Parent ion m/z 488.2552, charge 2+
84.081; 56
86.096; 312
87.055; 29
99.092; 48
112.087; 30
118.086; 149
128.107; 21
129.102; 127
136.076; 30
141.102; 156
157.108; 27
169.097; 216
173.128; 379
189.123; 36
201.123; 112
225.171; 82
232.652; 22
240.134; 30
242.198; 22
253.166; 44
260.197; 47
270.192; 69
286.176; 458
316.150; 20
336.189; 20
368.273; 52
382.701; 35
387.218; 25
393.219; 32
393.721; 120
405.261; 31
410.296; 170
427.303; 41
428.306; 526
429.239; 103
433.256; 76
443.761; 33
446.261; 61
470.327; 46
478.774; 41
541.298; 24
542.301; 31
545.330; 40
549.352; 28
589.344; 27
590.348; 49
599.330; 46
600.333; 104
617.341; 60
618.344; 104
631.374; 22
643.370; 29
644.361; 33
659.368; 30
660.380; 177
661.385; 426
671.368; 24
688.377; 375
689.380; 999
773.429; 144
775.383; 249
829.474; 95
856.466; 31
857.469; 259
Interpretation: SLDDVGEKL
Confidence: 75%
Not ruled out: TVDDVEKLG [20%]
Different peptides fit this precursor.
Precursor neutral mass: 974.496 Da
Peak labels for the leading candidate:
m/z 84.081: K-NH3 immonium
m/z 86.096: L/I immonium
m/z 173.128: a_2
m/z 201.123: b_2
m/z 260.197: y_2
m/z 316.150: b_3
m/z 429.239: y_4-NH3
m/z 446.261: y_4
m/z 545.330: y_5
m/z 775.383: y_7

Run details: The sample was obtained from Homo sapiens. Conditions of this sample: run type: fraction series; strain: SK-N-MC expressing HLA-A*02:01; material: cells; health: Ewing sarcoma; treatment: interferon gamma; dose: 100 IU/mL; time: 24 h; extract: HLA class I peptides (bb7.2 immunoprecipitation); fraction: 6. The analysis was done without digesting the sample with a protease. The peptide ions were fragmented by HCD; the mass spectrometer was Orbitrap Fusion.